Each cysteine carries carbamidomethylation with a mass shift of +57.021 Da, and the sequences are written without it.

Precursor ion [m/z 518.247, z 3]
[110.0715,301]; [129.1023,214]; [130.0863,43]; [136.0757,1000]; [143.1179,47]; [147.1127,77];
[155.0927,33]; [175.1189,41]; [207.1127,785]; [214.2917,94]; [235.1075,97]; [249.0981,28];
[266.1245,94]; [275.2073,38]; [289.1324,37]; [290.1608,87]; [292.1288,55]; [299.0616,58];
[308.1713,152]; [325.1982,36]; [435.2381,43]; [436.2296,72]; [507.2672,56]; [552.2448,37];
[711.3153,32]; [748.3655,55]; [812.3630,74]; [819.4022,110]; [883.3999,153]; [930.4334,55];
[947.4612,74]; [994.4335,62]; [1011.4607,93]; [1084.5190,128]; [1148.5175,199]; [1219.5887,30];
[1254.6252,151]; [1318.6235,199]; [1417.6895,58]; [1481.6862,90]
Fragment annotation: 147.1127 = y1 | 275.2073 = y2 | 435.2381 = y3 | 711.3153 = y5 | 812.3630 = y6 | 883.3999 = y7 | 1011.4607 = y8 | 1148.5175 = y9 | 1318.6235 = y11 | 1481.6862 = y12 | 235.1075 = b2 | 292.1288 = b3 | 129.1023 = y1-H2O | 130.0863 = y1-NH3 | 748.3655 = y6-CH4SO | 819.4022 = y7-CH4SO | 947.4612 = y8-CH4SO | 994.4335 = y8-NH3 | 1084.5190 = y9-CH4SO | 1254.6252 = y11-CH4SO | 1417.6895 = y12-CH4SO | 207.1127 = a2 | 266.1245 = int(HQ) | 289.1324 = int(CK) | 308.1713 = int(GIH) | 436.2296 = int(GIHQ) | 110.0715 = imm H | 136.0757 = imm Y
Interpretation: AYGIHQATEM(ox)CKK
Probability correct: 99%
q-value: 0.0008
Precursor neutral mass: 1551.719 Da
Order not fixed by the main ion series: E9-M10

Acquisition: The material is from Nicotiana benthamiana. Experimental condition: material: leaf; extract: streptavidin-enriched biotinylated proteins; treatment: biotin labelling; method: Q Exactive HF, top7; pooled peak list. The protease used was trypsin. Fragment m/z values are singly charged equivalents where a charge could be assigned, and as recorded otherwise.